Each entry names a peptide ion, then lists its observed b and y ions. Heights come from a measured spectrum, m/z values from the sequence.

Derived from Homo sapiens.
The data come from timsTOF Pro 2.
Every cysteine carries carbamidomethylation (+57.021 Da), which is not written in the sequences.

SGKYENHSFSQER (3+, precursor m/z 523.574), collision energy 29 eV
    [408.685] 14 <b7^2+>
    [502.731] 41 <y8^2+>
    [519.252] 100 <y4>
    [648.784] 49 <y10^2+>
    [666.321] 83 <y5>
    [679.305] 22 <b6>
    [753.353] 11 <y6>
    [890.411] 26 <y7>
    [1004.454] 28 <y8>

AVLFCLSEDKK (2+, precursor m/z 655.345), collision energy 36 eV
    [171.113] 4 <b2>
    [275.208] 27 <y2>
    [284.197] 38 <b3>
    [390.235] 29 <y3>
    [431.265] 12 <b4>
    [519.277] 37 <y4>
    [591.296] 13 <b5>
    [606.309] 91 <y5>
    [704.380] 4 <b6>
    [719.393] 69 <y6>
    [791.412] 1 <b7>
    [879.424] 100 <y7>
    [920.455] 5 <b8>
    [1026.492] 88 <y8>
    [1035.482] 6 <b9>
    [1139.577] 53 <y9>
    [1163.577] 8 <b10>
    [1238.645] 6 <y10>

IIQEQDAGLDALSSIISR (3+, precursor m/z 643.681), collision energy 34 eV
    [262.151] 36 <y2>
    [355.234] 57 <b3>
    [375.235] 30 <y3>
    [488.319] 15 <y4>
    [575.351] 15 <y5>
    [612.335] 14 <b5>
    [662.383] 100 <y6>
    [727.362] 46 <b6>
    [775.467] 19 <y7>
    [798.399] 14 <b7>
    [846.504] 36 <y8>
    [855.421] 30 <b8>
    [961.531] 7 <y9>
    [968.505] 29 <b9>
    [1083.532] 23 <b10>

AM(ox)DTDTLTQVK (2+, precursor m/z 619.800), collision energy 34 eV
    [219.080] 13 <b2>
    [334.107] 66 <b3>
    [374.240] 14 <y3>
    [475.287] 34 <y4>
    [588.372] 73 <y5>
    [651.229] 61 <b6>
    [689.419] 51 <y6>
    [804.446] 13 <y7>
    [905.494] 100 <y8>
    [1020.521] 66 <y9>

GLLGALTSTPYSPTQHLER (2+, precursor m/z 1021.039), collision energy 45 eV
    [412.255] 86 <b5>
    [417.246] 26 <y3>
    [525.340] 42 <b6>
    [554.305] 22 <y4>
    [626.387] 100 <b7>
    [713.419] 60 <b8>
    [880.464] 44 <y7>
    [967.496] 40 <y8>
    [1227.612] 96 <y10>
    [1328.659] 70 <y11>
    [1516.739] 42 <y13>

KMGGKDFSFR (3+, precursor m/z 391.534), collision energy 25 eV
    [382.692] 43 <b7^2+>
    [409.219] 35 <y3>
    [556.288] 100 <y4>
    [671.315] 35 <y5>
    [799.410] 10 <y6>
    [856.431] 27 <y7>